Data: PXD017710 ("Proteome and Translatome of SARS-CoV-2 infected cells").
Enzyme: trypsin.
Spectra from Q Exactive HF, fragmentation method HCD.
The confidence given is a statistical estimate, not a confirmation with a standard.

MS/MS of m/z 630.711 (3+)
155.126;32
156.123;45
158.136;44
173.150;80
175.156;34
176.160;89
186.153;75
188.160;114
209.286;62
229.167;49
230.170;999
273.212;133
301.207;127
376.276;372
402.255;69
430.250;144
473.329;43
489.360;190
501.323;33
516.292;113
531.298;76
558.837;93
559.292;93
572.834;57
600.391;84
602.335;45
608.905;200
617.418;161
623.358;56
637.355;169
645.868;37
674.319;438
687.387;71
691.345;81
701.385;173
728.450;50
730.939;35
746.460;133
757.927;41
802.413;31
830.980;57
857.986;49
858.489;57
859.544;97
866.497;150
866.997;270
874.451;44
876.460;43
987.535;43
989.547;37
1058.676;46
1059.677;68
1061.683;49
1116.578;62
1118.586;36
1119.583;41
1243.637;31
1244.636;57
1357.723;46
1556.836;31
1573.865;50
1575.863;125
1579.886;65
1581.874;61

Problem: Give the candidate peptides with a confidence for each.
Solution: (+229.16)-AEEDK(+229.16)LEQIK(+229.16) (99%)

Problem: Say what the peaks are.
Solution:
y1+: 376.276
y2+: 489.360
y3+: 617.418
y4+: 746.460
y5+: 859.544
y6++: 608.905
y8++: 730.939
b1+: 301.207
b2+: 430.250
b3+: 559.292
b4+: 674.319
b5++: 516.292
b6++: 572.834
b7++: 637.355
b8++: 701.385
b9++: 757.927
y3-NH3+: 600.391
y4-H2O+: 728.450
a1+: 273.212
a2+: 402.255
a3+: 531.298
int(EDK(+229.16)): 602.335
tag ion: 230.170

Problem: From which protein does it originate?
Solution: Prolyl 4-hydroxylase subunit alpha-1 (P4HA1, P13674), residues 48 to 57.

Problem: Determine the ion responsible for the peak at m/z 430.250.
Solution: m/z 430.250 is labelled b2+, which refers to the first 2 residues (AE), charge 1+.

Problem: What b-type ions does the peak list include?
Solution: b1, b2, b3, b4, b5, b6, b7, b8 and b9.